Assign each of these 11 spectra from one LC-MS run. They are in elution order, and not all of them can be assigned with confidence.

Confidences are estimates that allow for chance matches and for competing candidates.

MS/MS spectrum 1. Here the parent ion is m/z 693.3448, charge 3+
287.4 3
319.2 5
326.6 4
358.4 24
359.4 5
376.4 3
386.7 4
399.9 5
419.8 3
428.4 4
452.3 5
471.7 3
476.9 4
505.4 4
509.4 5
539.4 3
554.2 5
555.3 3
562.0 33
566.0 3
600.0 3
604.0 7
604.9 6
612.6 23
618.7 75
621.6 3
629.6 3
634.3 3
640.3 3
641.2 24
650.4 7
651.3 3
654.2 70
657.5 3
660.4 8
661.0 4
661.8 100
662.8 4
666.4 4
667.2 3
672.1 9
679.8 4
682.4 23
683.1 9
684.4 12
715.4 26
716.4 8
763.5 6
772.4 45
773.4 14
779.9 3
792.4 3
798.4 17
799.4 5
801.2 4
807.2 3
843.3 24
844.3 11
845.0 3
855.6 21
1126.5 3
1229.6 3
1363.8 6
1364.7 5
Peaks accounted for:
319.2: y3
505.4: y5
715.4: y7
358.4: y7++
772.4: y8
843.3: y9
1126.5: y12
612.6: y13++
641.2: y14++
287.4: b1
798.4: b6
855.6: b7
562.0: b10++
618.7: b11++
654.2: b12++
1363.8: b13
682.4: b13++
716.4: y7 M+1
773.4: y8 M+1
799.4: b6 M+1
844.3: y9 M+1
1364.7: b13 M+1
Proposed peptide: [TMT6plex]-GPP[Oxidation]GPM[Oxidation]GPP[Oxidation]GLAGPP[Oxidation]GESGR
Estimated probability: 45%
Alternatives: [TMT6plex]-GPP[Oxidation]GP[Oxidation]MGPP[Oxidation]GLAGPP[Oxidation]GESGR, 20%; none of these, 35%

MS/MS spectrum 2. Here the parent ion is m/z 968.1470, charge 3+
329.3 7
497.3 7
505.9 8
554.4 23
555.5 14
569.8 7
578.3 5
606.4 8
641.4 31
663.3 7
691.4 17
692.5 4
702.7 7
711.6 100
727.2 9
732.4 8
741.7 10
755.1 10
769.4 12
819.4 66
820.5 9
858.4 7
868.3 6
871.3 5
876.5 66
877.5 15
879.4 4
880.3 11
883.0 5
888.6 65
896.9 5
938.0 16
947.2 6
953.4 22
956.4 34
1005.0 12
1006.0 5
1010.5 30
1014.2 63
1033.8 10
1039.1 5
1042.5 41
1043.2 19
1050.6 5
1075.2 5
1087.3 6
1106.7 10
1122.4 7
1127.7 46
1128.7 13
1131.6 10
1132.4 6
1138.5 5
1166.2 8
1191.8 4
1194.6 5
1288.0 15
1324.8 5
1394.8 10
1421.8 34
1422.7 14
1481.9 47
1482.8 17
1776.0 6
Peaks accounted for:
329.3: y3
497.3: y5
554.4: y6
641.4: y7
769.4: y9
953.4: y11
1010.5: y12
505.9: y12++
1138.5: y13
569.8: y13++
1324.8: y15
1421.8: y16
711.6: y16++
755.1: y17++
1776.0: y20
888.6: y20++
1014.2: y23++
1042.5: y24++
1106.7: y25++
1191.8: y27++
578.3: b4
691.4: b5
819.4: b6
876.5: b7
1127.7: b10
1394.8: b13
1481.9: b14
741.7: b14++
883.0: b17++
947.2: b18++
1131.6: b23++
1288.0: b27++
1005.0: y23-H2O++
858.4: b7-H2O
938.0: b18-H2O++
1087.3: b22-H2O++
1166.2: b24-H2O++
1194.6: b25-H2O++
692.5: b5 M+1
820.5: b6 M+1
877.5: b7 M+1
1128.7: b10 M+1
1422.7: y16 M+1
1482.8: b14 M+1
Proposed peptide: [TMT6plex]-GFSGLQGPPGPP[Oxidation]GSPGEQGPSGASGPAGPR
Estimated probability: 65%
Alternatives: none of these, 35%

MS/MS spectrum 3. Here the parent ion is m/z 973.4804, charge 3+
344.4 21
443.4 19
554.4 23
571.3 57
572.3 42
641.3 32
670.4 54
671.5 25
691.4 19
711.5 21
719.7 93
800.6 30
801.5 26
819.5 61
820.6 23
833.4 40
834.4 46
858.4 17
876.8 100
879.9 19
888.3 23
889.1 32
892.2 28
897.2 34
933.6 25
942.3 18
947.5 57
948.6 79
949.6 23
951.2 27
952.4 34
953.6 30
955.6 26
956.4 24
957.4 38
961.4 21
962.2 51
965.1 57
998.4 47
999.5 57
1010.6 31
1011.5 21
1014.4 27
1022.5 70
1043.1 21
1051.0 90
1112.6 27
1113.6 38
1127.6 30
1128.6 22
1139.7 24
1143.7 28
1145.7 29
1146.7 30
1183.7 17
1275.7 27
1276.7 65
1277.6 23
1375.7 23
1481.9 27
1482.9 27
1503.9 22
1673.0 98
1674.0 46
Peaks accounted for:
554.4: y6
641.3: y7
1010.6: y12
719.7: y16++
888.3: y20++
1022.5: y23++
691.4: b5
819.5: b6
1143.7: b10
1481.9: b14
1139.7: b23++
858.4: b7-H2O
820.6: b6 M+1
1011.5: y12 M+1
1482.9: b14 M+1
Proposed peptide: [TMT6plex]-GFSGLQGPP[Oxidation]GPPGSP[Oxidation]GEQGPSGASGPAGPR
Estimated probability: 20%
Alternatives: [TMT6plex]-GFSGLQGPP[Oxidation]GPP[Oxidation]GSPGEQGPSGASGPAGPR, 15%; none of these, 65%

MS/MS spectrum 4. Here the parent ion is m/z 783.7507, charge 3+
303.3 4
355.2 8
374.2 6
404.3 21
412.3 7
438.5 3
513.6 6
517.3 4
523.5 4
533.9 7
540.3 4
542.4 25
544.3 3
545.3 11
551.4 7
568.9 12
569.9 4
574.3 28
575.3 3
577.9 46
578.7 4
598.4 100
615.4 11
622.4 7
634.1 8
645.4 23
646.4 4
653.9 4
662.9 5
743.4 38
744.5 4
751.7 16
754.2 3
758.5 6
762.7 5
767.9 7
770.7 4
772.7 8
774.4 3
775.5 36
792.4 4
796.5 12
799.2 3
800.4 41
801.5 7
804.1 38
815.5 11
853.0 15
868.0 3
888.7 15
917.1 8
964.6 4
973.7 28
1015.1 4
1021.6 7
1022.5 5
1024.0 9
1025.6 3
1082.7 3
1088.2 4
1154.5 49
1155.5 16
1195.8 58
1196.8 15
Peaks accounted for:
303.3: y3
404.3: y4
517.3: y5
574.3: y6
645.4: y7
758.5: y8
815.5: y9
1025.6: y11
1082.7: y12
1195.8: y13
598.4: y13++
634.1: y14++
775.5: y17++
804.1: y18++
868.0: y19++
374.2: b2
544.3: b4
615.4: b5
743.4: b6
800.4: b7
1154.5: b11
577.9: b11++
767.9: b15++
796.5: b16++
853.0: b17++
888.7: b18++
917.1: b19++
973.7: b20++
1024.0: b21++
1088.2: b23++
964.6: b20-H2O++
1015.1: b21-H2O++
575.3: y6 M+1
646.4: y7 M+1
744.5: b6 M+1
801.5: b7 M+1
1155.5: b11 M+1
1196.8: y13 M+1
Proposed peptide: [TMT6plex]-GSP[Oxidation]GAQGP[Oxidation]P[Oxidation]GAP[Oxidation]GPLGIAGITGAR
Estimated probability: 70%
Alternatives: none of these, 30%

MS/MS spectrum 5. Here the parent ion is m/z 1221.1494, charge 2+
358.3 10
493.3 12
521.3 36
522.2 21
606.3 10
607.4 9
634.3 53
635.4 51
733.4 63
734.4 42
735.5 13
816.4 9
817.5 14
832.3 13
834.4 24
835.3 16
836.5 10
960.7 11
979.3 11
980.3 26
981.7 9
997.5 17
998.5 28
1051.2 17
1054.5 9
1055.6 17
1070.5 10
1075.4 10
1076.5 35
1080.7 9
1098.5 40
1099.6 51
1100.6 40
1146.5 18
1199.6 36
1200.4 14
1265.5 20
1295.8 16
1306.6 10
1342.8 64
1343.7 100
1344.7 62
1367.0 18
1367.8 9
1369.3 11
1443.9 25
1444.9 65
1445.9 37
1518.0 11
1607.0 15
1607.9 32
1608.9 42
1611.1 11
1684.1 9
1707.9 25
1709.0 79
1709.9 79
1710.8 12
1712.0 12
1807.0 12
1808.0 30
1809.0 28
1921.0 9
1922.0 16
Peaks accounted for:
832.3: y7
1075.4: y10
1146.5: y11
1342.8: y13
1443.9: y14
1607.0: y15
1707.9: y16
1807.0: y17
960.7: y18++
358.3: b1
521.3: b2
634.3: b3
733.4: b4
834.4: b5
997.5: b6
1098.5: b7
1608.9: b13
816.4: b5-H2O
817.5: b5-NH3
1080.7: b7-H2O
493.3: a2
606.3: a3
835.3: b5 M+1
Proposed peptide: [TMT6plex]-QYLVTYTPVAGGETQEVTVR at M+1
Estimated probability: 99%

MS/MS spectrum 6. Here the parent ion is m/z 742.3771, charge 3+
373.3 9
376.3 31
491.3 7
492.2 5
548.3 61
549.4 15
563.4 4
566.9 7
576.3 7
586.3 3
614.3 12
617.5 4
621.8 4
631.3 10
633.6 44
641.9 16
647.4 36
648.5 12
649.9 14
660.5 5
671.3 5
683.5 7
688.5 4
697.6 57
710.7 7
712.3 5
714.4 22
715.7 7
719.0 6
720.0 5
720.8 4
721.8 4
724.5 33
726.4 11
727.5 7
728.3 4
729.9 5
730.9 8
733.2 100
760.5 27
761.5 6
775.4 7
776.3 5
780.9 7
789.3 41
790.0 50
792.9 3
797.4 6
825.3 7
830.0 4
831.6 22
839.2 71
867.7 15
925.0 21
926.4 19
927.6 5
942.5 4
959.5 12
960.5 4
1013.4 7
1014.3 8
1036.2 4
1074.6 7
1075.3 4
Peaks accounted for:
376.3: y1
491.3: y2
548.3: y3
647.4: y4
760.5: y5
959.5: y7
1074.6: y8
649.9: y10++
714.4: y11++
563.4: b3
726.4: b4
797.4: b5
926.4: b6
1013.4: b7
633.6: b9++
697.6: b10++
733.2: b11++
789.3: b12++
839.2: b13++
867.7: b14++
925.0: b15++
942.5: y7-NH3
831.6: y6 or y13++
549.4: y3 M+1
648.5: y4 M+1
761.5: y5 M+1
960.5: y7 M+1
Proposed peptide: [TMT6plex]-C[Methylthio]IAYAESHDQALVGDK[TMT6plex] at M+1
Estimated probability: 99%

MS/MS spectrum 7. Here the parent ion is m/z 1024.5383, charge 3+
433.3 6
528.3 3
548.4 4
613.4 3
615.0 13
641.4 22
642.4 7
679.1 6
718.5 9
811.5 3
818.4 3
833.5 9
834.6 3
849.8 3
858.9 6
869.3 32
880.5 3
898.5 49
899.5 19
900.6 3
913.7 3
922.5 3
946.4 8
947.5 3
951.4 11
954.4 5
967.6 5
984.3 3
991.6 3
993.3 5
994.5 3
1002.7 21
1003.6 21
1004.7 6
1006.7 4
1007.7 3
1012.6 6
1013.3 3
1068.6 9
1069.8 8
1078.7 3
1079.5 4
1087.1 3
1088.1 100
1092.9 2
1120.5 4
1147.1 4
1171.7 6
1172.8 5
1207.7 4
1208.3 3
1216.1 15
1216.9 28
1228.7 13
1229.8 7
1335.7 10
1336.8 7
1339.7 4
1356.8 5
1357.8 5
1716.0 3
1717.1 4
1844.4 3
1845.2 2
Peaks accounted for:
433.3: y2
548.4: y3
718.5: y5
833.5: y6
946.4: y7
1003.6: y8
1171.7: y10
1228.7: y11
615.0: y11++
1356.8: y12
679.1: y12++
869.3: y16++
1002.7: y19++
1216.1: y24++
528.3: b4
641.4: b5
811.5: b7
898.5: b8
1068.6: b10
1335.7: b13
1716.0: b17
922.5: b18++
951.4: b19++
1078.7: y21-H2O++
880.5: b8-H2O
913.7: b18-H2O++
613.4: a5
642.4: b5 M+1
834.6: y6 M+1
899.5: b8 M+1
947.5: y7 M+1
1004.7: y8 M+1
1172.8: y10 M+1
1229.8: y11 M+1
1336.8: b13 M+1
1357.8: y12 M+1
Proposed peptide: [TMT6plex]-GPSGLP[Oxidation]GSP[Oxidation]GPP[Oxidation]GPP[Oxidation]GIQGPAGLDGLDGK[TMT6plex]
Estimated probability: 65%
Alternatives: none of these, 35%

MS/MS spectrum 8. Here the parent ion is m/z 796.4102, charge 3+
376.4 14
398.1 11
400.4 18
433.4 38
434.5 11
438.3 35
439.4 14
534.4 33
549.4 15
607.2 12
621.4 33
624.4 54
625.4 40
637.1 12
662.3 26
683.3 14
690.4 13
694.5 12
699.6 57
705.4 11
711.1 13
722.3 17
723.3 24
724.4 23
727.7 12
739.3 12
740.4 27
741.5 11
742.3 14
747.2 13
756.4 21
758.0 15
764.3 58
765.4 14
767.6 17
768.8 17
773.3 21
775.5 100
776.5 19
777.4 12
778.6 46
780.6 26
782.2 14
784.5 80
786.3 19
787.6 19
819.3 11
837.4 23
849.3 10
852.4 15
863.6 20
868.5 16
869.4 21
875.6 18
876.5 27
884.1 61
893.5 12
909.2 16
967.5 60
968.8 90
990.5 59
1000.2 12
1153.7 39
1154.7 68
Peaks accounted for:
376.4: y1
433.4: y2
534.4: y3
621.4: y4
722.3: y5
837.4: y6
699.6: y11++
756.4: y12++
863.6: y14++
662.3: b4
775.5: b5
876.5: b6
990.5: b7
637.1: b10++
694.5: b11++
884.1: b14++
705.4: y5-NH3
434.5: y2 M+1
776.5: b5 M+1
Proposed peptide: [TMT6plex]-FN[Deamidated]AVLTNPQGDYDTSTGK[TMT6plex]
Estimated probability: 90%

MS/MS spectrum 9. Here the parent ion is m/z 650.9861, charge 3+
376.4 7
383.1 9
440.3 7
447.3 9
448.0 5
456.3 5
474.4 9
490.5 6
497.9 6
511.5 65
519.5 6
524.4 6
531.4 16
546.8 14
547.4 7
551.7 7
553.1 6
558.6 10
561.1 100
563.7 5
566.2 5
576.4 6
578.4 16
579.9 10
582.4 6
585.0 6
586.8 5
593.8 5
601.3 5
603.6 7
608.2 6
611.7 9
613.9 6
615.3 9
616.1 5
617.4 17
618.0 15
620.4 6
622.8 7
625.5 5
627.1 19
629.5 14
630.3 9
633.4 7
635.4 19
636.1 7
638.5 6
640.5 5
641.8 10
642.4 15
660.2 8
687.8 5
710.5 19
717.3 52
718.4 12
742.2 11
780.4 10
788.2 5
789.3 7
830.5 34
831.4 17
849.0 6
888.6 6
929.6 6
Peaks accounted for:
474.4: y4
531.4: y5
717.3: y7
830.5: y8
929.6: y9
615.3: b3
447.3: b5++
511.5: b6++
561.1: b7++
617.4: b8++
710.5: b10++
888.6: b14++
718.4: y7 M+1
831.4: y8 M+1
Proposed peptide: [TMT6plex]-FTHC[Methylthio]EQVLGEGALDR at M+1
Estimated probability: 99%

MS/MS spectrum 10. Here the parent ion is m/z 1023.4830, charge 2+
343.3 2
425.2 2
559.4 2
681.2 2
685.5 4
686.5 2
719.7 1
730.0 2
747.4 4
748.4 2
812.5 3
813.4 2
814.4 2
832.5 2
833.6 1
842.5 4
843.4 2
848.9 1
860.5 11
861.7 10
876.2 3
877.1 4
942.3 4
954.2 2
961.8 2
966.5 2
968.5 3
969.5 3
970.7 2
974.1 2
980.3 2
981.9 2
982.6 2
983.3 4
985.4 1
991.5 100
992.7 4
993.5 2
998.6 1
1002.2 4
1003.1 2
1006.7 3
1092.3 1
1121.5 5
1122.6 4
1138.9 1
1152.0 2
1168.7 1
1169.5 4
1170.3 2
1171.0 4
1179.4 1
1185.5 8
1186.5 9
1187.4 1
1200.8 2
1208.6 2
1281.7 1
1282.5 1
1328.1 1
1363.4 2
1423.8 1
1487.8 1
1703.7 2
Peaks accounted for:
876.2: y6
991.5: y7
1185.5: y9
747.4: b5
860.5: b6
1169.5: b9
842.5: b6-H2O
832.5: a6
748.4: b5 M+1
843.4: b6-H2O M+1
992.7: y7 M+1
Proposed peptide: [TMT6plex]-ISETSLPPDM[Oxidation]YEC[Methylthio]LR at M+1
Estimated probability: 60%
Alternatives: none of these, 40%

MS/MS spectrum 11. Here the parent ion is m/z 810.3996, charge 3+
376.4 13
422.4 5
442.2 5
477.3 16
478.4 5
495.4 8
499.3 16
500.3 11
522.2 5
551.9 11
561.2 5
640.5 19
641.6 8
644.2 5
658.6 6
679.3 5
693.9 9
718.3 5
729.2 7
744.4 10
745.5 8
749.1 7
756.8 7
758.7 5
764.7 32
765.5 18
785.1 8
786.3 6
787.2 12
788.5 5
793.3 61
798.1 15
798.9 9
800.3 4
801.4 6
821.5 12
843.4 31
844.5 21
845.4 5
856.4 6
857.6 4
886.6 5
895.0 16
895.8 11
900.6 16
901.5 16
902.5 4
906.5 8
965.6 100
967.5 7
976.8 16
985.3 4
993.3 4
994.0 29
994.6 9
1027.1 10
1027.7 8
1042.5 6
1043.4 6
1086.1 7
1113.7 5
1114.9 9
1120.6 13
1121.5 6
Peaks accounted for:
376.4: y1
477.3: y2
640.5: y3
906.5: b6
1120.6: b8
821.5: b12++
895.0: b13++
1027.1: b15++
551.9: b8-H2O++
641.6: y3 M+1
1121.5: b8 M+1
Proposed peptide: [TMT6plex]-VC[Methylthio]PTTETIYNDEFYTK[TMT6plex] at M+1
Estimated probability: 90%

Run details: This sample is of Homo sapiens origin. enzyme=trypsin. The fragmentation method was CID, and the measurements were made on Orbitrap Fusion Lumos. Fragments were measured at unit resolution, so match them within 0.5 m/z.